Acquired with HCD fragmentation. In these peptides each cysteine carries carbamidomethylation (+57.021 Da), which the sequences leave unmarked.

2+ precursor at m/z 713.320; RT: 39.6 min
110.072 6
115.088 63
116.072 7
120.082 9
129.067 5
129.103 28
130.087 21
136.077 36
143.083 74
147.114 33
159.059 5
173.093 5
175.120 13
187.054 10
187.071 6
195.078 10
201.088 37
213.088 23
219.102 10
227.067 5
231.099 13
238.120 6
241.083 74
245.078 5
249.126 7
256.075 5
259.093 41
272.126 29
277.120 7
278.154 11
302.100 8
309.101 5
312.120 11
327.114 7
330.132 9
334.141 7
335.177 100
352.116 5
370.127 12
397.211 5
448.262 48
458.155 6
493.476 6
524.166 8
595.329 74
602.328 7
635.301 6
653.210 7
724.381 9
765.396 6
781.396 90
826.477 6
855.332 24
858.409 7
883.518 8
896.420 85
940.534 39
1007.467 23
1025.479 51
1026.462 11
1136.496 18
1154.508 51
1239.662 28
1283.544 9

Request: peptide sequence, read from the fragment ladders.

A neutral mass of 1424.625 Da follows from the precursor at m/z 713.320 with charge 2+.

The y series goes from the C-terminus, and its starting value is water plus a proton (19.018):
y1 147.114: +128.096 = K
y2 278.154: +131.040 = M
y3 335.177: +57.023 = G
y4 448.262: +113.085 = L/I
y5 595.329: +147.067 = F
y6 724.381: +129.052 = E
y7 781.396: +57.015 = G
y8 896.420: +115.024 = D
y9 1025.479: +129.059 = E
y10 1154.508: +129.029 = E
y11 1283.544: +129.036 = E
From the last y ion to the whole peptide (MH+): 142.09 = perhaps A + A

Here is the b series, read from the N-terminus and starting from a proton (1.007):
b2 143.083: +142.076 = perhaps A + A
b3 272.126: +129.043 = E

Combined: (142.076 Da)EEEDGEFLGMK. These steps give only the mass of each gap. L is written for L/I.

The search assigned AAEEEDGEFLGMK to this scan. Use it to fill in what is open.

142.076: AA, 142.074 by calculation
Total: 1424.613 Da calculated, 1424.625 Da from the precursor.

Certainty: 0.99
Assignments:
115.088	a2
120.082	imm(F)
129.103	y1-H2O
130.087	y1-NH3
143.083	b2
147.114	y1
173.093	AE-CO internal
187.071	GE internal
201.088	AE internal
227.067	ED-H2O internal
231.099	EE-CO internal
241.083	EE-H2O internal
245.078	ED internal
249.126	EF-CO internal
259.093	EE internal
272.126	b3
277.120	EF internal
278.154	y2
302.100	EDG internal
312.120	AEE-H2O internal
330.132	AEE internal
334.141	GEF internal
335.177	y3
448.262	y4
595.329	y5
724.381	y6
781.396	y7
896.420	y8
1007.467	y9-H2O
1025.479	y9
1136.496	y10-H2O
1154.508	y10
1283.544	y11